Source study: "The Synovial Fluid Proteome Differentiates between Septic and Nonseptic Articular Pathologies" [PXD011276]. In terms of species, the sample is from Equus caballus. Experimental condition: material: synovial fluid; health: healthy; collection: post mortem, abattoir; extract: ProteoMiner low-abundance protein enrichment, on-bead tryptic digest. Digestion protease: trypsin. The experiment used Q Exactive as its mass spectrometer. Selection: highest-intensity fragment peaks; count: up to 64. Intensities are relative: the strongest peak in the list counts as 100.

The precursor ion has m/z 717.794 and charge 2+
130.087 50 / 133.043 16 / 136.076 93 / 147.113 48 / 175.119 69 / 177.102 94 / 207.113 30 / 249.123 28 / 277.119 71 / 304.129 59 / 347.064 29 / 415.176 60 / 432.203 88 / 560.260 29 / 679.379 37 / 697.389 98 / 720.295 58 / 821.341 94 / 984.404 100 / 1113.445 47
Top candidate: SSFEYTC[Carbamidomethyl]QPC[Carbamidomethyl]R, 99%
Intensity explained: 68%; Organism: Equus caballus; Measured neutral mass: 1433.573 Da; Order not fixed by the main ion series: S1-F3, P9-C10
Fragment assignments:
130.087 50 <none> / 133.043 16 <imm C(cam)> / 136.076 93 <imm Y> / 147.113 48 <none> / 175.119 69 <y1> / 177.102 94 <none> / 207.113 30 <none> / 249.123 28 <int(FE-CO)> / 277.119 71 <int(FE)> / 304.129 59 <b3-H2O> / 347.064 29 <none> / 415.176 60 <y3-NH3> / 432.203 88 <y3> / 560.260 29 <y4> / 679.379 37 <none> / 697.389 98 <none> / 720.295 58 <y5> / 821.341 94 <y6> / 984.404 100 <y7> / 1113.445 47 <y8>